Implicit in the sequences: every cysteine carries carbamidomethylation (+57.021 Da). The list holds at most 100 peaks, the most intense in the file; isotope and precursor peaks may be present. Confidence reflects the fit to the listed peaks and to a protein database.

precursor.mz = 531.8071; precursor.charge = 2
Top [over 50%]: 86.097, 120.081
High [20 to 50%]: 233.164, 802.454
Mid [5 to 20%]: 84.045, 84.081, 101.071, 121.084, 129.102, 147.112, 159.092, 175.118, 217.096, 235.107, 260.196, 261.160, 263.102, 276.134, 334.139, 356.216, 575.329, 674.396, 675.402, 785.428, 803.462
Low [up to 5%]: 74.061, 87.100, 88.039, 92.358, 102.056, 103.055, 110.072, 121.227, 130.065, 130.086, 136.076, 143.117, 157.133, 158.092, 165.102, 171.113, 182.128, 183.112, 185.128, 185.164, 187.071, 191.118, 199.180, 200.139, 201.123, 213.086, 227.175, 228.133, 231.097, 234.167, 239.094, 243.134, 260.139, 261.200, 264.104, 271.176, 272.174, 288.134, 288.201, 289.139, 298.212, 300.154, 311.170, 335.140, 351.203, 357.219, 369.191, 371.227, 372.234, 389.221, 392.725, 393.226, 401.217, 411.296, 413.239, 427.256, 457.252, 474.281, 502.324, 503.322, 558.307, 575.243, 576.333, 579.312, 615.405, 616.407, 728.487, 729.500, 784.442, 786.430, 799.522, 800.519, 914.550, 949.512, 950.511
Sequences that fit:
1. LFQVTWLR (99%)
Mods: none
Elemental formula: C52H79N13O11
Monoisotopic mass: 1061.6022 Da
Precursor mass error: -2.4 ppm
Matched intensity: 70%
Cleavages seen: 6 of 7
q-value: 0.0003
Protein: Glutamine cyclotransferase (LOC100812294, K7LDM2)
Taxon: Glycine max
Assignments: imm. T = 74.061 | imm. Q-NH3 = 84.045 | imm. L/I = 86.097 | imm. L/I M+1 = 87.100 | imm. Q = 101.071 | imm. F = 120.081 | imm. F M+1 = 121.084 | y1-NH3 = 158.092 | imm. W = 159.092 | y1 = 175.118 | int(VT-H2O) = 183.112 | int(QV-CO) = 200.139 | int(VT) = 201.123 | int(QV) = 228.133 | a2 = 233.164 | a2 M+1 = 234.167 | int(TW-CO) = 260.139 | b2 = 261.160 | y2-NH3 = 271.176 | int(FQ) = 276.134 | int(TW) = 288.134 | y2 = 288.201 | int(TW) M+1 = 289.139 | b3 = 389.221 | y6-H2O(2+) = 392.725 | y6-H2O(2+) M+1 = 393.226 | int(TWL) = 401.217 | y3-NH3 = 457.252 | y3 = 474.281 | y4-NH3 = 558.307 | y4 = 575.329 | y4 M+1 = 576.333 | y5 = 674.396 | y5 M+1 = 675.402 | y6-H2O = 784.442 | y6-NH3 = 785.428 | y6-NH3 M+1 = 786.430 | y6 = 802.454 | y6 M+1 = 803.462
Apparently also in the isolation window: FDALLIELK, charge 2, m/z 531.32; its peaks: y1 = 147.112 | y2 = 260.196 | b2 = 263.102 | b3 = 334.139 | y4 = 502.324 | y5 = 615.405 | y6 = 728.487 | y7 = 799.522 | y8 = 914.550

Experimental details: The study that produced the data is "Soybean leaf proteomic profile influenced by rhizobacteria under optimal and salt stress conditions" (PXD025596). Species: Glycine max. Sample details: material: leaf; setting: growth chamber, vermiculite; time: 28 days after planting. Cleaved with trypsin. Mass spectrometer: Q Exactive HF.